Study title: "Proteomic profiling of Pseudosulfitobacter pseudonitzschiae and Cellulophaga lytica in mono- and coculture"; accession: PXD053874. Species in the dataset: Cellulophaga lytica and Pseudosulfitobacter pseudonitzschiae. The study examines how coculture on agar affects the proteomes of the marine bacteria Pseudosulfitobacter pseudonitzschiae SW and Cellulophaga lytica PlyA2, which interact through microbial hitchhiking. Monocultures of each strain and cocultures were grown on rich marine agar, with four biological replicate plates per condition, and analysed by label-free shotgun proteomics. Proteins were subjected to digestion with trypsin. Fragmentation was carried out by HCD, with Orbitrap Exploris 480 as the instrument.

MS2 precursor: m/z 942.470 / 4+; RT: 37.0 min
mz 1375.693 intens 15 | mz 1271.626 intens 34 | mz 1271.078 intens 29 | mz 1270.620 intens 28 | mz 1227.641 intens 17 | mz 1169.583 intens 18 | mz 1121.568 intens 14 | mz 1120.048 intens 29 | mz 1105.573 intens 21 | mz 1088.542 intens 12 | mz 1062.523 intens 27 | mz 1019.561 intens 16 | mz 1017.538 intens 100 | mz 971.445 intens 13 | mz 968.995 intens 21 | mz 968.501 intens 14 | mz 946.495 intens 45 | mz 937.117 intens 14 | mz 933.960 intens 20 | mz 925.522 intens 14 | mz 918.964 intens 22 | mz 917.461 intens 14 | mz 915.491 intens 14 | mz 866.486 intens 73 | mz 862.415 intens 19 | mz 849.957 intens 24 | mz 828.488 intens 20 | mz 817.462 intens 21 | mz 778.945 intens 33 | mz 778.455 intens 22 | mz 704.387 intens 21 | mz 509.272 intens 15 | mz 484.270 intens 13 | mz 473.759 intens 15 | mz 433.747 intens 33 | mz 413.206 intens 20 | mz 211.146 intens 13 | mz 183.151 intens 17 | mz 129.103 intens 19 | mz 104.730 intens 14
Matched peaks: 484.270 y4 | 866.486 y8 | 433.747 y8²⁺ | 862.415 y17²⁺ | 918.964 y18²⁺ +I | 968.501 y19²⁺ +V | 1062.523 y21²⁺ +GM | 1120.048 y22²⁺ +D | 1169.583 y23²⁺ +V | 1270.620 y25²⁺ +SD | 1375.693 y27²⁺ +PI | 917.461 y27³⁺ | 1088.542 y32³⁺ | 704.387 b6 | 817.462 b7 +L | 946.495 b8 +E | 473.759 b8²⁺ | 1017.538 b9 +A | 509.272 b9²⁺ | 183.151 internal-PI-CO | 211.146 internal-PI | 413.206 internal-PISD | 968.995 y19²⁺+i
Potential peptides:
1. YRLAEALEAPISDVDGMVIGGHSDTGM(ox)VPLTAHATR	very likely, 90%
Mods: oxidation on M27; Elemental formula: C161H260N46O54S2; Calculated mass: 3765.8454 Da; Protein: Malate dehydrogenase (mdh, F0RGC3); Location: 154-189